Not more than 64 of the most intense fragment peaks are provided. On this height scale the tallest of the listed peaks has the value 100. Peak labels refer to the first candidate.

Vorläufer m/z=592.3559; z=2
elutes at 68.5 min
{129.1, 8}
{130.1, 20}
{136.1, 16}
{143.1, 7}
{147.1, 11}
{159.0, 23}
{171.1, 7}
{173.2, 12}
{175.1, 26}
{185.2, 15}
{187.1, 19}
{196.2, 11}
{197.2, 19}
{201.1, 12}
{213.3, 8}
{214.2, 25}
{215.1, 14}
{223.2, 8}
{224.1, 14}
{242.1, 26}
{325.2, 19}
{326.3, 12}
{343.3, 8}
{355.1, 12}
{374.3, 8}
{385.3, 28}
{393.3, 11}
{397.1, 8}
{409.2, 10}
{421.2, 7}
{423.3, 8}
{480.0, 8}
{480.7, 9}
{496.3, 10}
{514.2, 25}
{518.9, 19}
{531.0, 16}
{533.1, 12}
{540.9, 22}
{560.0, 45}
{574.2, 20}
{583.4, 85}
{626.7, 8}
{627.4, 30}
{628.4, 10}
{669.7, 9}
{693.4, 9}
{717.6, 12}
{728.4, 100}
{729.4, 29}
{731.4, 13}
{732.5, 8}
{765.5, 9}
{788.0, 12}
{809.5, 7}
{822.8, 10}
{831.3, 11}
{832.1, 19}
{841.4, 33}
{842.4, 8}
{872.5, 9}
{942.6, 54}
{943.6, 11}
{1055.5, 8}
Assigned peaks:
  175.1 y1 +R
  385.3 y3 +PI
  514.2 y4 +E
  627.4 y5 +I
  728.4 y6 +T
  841.4 y7 +I
  421.2 y7++
  942.6 y8 +T
  1055.5 y9 +L
  242.1 b2 +QL
  343.3 b3 +T
  496.3 y4-H2O
  224.1 b2-H2O
  325.2 b3-H2O
  214.2 a2
  583.4 precursor-H2O++
  628.4 y5 isotope
  729.4 y6 isotope
  842.4 y7 isotope
  943.6 y8 isotope
ID: QLTITIEPIR
Match probability: 0.99
Mods: none
Theoretical neutral mass: 1182.6972 Da
Bonds covered: 8 of 9
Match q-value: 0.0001
Residues the ladder does not order: P8-I9

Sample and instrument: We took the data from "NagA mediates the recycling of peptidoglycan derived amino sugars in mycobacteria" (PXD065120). Sampled organism(s): Mycolicibacterium smegmatis. Conditions of this sample: material: whole cells; medium: Middlebrook 7H9; time: mid-exponential phase (OD600 0.8); genotype: nagA deletion mutant. Enzyme used for proteolysis: trypsin. Measured on Orbitrap Fusion. Fragment masses are of low resolution, good to about 0.5 m/z.